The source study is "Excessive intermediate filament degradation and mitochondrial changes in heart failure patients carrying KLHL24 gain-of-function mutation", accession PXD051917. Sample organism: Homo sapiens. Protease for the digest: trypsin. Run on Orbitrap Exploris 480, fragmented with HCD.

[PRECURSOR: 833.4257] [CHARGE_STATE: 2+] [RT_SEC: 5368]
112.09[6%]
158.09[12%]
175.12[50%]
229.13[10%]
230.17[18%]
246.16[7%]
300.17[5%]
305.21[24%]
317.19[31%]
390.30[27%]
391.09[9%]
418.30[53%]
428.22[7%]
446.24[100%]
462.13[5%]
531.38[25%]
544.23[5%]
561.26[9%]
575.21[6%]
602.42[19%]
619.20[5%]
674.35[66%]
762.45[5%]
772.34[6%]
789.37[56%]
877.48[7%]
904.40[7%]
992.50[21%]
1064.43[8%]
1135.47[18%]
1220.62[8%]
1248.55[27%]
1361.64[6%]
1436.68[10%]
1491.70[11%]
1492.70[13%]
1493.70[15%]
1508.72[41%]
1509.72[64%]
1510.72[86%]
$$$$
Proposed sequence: (+304.21)-ILAC(+57.02)DDLDEAAR
Estimated confidence: firm
Modified residues: a TMTpro tag on the N-terminus and carbamidomethylation on C4
Chemical formula: C63[13C]7H117N17[15N]2O25S
Explained intensity: 70%
Cleavages seen: 11 of 11
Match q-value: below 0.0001
Taxon: Homo sapiens
Observed mass: 1664.837 Da
Residues the ladder does not order: none
Peak assignments: 112.09 -> imm(R-NH3) | 158.09 -> y1-NH3 | 175.12 -> y1 | 229.13 -> y2-NH3 | 246.16 -> y2 | 300.17 -> y3-NH3 | 305.21 -> tag ion | 317.19 -> y3 | 390.30 -> a1 | 391.09 -> internal C(+57.02)DD | 418.30 -> b1 | 428.22 -> y4-H2O | 446.24 -> y4 | 462.13 -> internal AC(+57.02)DD | 531.38 -> b2 | 544.23 -> y5-NH3 | 561.26 -> y5 | 602.42 -> b3 | 674.35 -> y6 | 762.45 -> b4 | 772.34 -> y7-NH3 | 789.37 -> y7 | 877.48 -> b5 | 904.40 -> y8 | 992.50 -> b6 | 1064.43 -> y9 | 1135.47 -> y10 | 1220.62 -> b8 | 1248.55 -> y11